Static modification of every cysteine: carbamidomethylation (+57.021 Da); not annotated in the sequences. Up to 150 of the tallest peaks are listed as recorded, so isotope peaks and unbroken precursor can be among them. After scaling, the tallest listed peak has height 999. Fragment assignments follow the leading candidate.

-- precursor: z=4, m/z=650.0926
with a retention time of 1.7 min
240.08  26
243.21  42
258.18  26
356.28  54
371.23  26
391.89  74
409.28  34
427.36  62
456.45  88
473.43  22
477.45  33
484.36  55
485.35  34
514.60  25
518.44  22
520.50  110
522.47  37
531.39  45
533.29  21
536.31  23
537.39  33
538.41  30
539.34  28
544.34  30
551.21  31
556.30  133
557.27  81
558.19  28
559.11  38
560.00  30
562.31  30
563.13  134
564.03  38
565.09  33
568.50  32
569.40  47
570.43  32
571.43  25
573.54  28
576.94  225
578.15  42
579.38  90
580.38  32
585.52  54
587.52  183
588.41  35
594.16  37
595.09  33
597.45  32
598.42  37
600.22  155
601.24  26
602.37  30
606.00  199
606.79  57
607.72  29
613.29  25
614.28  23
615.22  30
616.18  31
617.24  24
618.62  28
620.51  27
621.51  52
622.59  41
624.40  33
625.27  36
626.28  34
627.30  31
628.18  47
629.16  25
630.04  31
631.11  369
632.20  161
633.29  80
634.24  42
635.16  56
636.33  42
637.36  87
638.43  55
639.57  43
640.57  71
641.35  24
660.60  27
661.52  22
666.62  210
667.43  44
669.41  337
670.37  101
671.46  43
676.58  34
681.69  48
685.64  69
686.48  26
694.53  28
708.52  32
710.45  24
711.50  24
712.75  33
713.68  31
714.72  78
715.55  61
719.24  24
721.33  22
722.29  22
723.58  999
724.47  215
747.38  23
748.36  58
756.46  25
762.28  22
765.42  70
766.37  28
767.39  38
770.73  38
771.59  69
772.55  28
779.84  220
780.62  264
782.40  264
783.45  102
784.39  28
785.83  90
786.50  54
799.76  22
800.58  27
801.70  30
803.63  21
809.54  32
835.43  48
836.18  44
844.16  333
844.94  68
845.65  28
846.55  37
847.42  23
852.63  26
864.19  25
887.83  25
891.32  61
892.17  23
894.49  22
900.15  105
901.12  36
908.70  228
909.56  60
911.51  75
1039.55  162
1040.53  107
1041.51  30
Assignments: y5 at 569.40, y7 +TL at 783.45, y11^2+ at 587.52, y12^2+ +S at 631.11, y13^2+ +A at 666.62, y14^2+ +N at 723.58, y16^2+ +QI at 844.16, y16^3+ at 563.13, y17^2+ +E at 908.70, y17^3+ at 606.00, y22^3+ at 785.83, b2 +NQ at 243.21, b3 +L at 356.28, b5 +AE at 556.30, b7 +LI at 782.40, b8 +E at 911.51, b8^2+ at 456.45, b9 +Q at 1039.55, b10^2+ +I at 576.94, y15^3+ or b9^2+ at 520.50, b6 or b12^2+ at 669.41, y7 M+1 at 784.39, b9 M+1 at 1040.53
Putative IDs:
  NQLAELIEQINASGYGLTLGVHTR - 99%
Modified residues: none; Elemental formula: C113H185N33O37; Precursor error: -7.5 ppm; Intensity explained: 44%; Backbone bonds with an ion: 12 of 23; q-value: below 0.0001; Order taken from the database: N1-Q2, A4-E5, G14-L17, T18-L19, G20-R24

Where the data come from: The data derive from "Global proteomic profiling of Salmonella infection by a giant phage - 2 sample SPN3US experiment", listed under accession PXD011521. Cleavage enzyme: trypsin. The mass spectrometer was LTQ Orbitrap Velos. Fragment tolerance: 0.5 m/z.